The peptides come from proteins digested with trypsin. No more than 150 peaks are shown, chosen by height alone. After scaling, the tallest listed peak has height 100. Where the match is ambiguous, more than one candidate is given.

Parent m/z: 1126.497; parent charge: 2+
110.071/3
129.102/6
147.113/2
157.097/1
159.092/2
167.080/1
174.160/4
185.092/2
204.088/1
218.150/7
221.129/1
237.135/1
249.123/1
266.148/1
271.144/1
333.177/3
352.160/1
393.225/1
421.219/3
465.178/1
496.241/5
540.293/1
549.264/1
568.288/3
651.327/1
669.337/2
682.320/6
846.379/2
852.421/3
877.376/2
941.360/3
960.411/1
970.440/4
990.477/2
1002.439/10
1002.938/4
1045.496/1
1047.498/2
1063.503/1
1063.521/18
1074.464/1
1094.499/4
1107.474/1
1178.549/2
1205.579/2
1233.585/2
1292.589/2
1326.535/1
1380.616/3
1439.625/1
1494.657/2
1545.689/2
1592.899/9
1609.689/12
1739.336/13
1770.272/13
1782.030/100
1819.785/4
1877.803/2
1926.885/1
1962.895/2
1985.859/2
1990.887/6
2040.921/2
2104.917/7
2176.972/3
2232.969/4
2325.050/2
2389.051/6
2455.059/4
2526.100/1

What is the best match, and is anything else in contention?
FTPSHGWM[Oxidation]NDPNGLWYDAK
Reliability: 0.98

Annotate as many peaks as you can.
y1 at 147.113 | y2 at 218.150 | y3 at 333.177 | y4 at 496.241 | y5 at 682.320 | y7 at 852.421 | y9 at 1063.521 | y10 at 1178.549 | y11 at 1292.589 | y12 at 1439.625 | y15 at 1819.785 | y17++ at 1002.439 | y18 at 2104.917 | b2 at 249.123 | b8 at 960.411 | y1-H2O at 129.102 | y17-H2O at 1985.859 | y17-CH4SO++ at 970.440 | y18-CH4SO at 2040.921 | a2 at 221.129 | parent-CH4SO++ at 1094.499 | internal WYD at 465.178 | internal PNGLW at 568.288 | imm(H) at 110.071 | imm(W) at 159.092 | y17++ 13C at 1002.938

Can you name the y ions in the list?
y1, y2, y3, y4, y5, y7, y9, y10, y11, y12, y15, y17 and y18.